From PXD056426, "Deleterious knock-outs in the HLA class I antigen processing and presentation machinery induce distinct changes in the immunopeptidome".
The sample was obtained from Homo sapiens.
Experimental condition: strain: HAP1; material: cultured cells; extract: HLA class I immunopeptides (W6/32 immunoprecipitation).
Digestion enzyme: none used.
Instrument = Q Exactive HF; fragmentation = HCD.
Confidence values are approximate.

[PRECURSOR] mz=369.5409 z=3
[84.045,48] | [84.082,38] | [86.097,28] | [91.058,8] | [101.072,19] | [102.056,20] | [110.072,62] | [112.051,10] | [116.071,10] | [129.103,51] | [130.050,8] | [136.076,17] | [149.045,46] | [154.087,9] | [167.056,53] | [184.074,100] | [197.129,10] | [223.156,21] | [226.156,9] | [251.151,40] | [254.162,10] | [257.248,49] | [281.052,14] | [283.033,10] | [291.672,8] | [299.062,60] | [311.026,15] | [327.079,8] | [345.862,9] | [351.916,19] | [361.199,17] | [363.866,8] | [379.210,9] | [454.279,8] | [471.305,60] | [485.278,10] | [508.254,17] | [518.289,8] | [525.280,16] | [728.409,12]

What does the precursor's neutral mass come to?
M = (m/z − 1.00728) × 3 = 1105.601 Da.

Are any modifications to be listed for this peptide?
Negative.

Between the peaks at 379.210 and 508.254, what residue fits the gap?
The gap amounts to 129.044; the matching residue is glutamate (E) at residue mass 129.043.

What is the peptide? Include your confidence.
HLQEQPRKA, probability 0.99

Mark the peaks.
{"84.045": "E-H2O immonium", "84.082": "K-NH3 immonium", "86.097": "L/I immonium", "101.072": "Q immonium", "102.056": "E immonium", "110.072": "H immonium", "223.156": "a_2", "251.151": "b_2", "291.672": "y_5-NH3^2", "361.199": "b_3-H2O", "363.866": "precursor-NH3^3", "379.210": "b_3", "454.279": "y_4-NH3", "471.305": "y_4", "485.278": "y_8^2", "508.254": "b_4", "728.409": "y_6"}